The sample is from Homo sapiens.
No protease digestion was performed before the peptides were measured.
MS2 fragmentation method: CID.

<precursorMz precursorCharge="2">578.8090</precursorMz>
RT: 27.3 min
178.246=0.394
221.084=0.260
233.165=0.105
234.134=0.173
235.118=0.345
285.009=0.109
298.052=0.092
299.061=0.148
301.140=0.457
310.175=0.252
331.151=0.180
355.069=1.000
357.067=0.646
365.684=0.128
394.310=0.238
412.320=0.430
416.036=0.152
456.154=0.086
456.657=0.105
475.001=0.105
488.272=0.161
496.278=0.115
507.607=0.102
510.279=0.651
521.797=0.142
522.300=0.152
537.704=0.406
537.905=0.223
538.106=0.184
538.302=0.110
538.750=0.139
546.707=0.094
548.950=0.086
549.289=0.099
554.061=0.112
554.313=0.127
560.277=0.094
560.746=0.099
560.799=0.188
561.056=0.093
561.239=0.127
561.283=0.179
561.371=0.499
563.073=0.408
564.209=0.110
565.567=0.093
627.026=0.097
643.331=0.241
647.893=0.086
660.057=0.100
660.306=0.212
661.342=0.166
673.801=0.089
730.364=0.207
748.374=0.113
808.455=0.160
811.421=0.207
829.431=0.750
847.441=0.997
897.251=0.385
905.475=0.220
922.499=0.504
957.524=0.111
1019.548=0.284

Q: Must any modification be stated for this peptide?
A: No.

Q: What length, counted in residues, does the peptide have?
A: The peptide has 10 residues.

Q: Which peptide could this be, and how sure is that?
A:
- HPNNVVSVKY 0.99

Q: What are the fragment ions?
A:
* 235.118 = b2
* 310.175 = y2
* 331.151 = b3-H2O
* 365.684 = b7-H2O++
* 488.272 = b9++
* 496.278 = y4
* 510.279 = y9++
* 643.331 = b6-H2O
* 661.342 = b6
* 730.364 = b7-H2O
* 748.374 = b7
* 808.455 = y7
* 829.431 = b8-H2O
* 847.441 = b8
* 905.475 = y8-NH3
* 922.499 = y8
* 957.524 = b9-H2O
* 1019.548 = y9

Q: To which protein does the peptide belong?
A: Kinesin-like protein KIF21A (KIF21A, Q7Z4S6), residues 1386 to 1395.

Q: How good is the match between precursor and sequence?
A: m/z (calc) = 578.8091; error = -0.2 ppm.

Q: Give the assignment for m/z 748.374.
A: The peak at m/z 748.374 comes from b7, that is, the first 7 residues (HPNNVVS), charge 1+.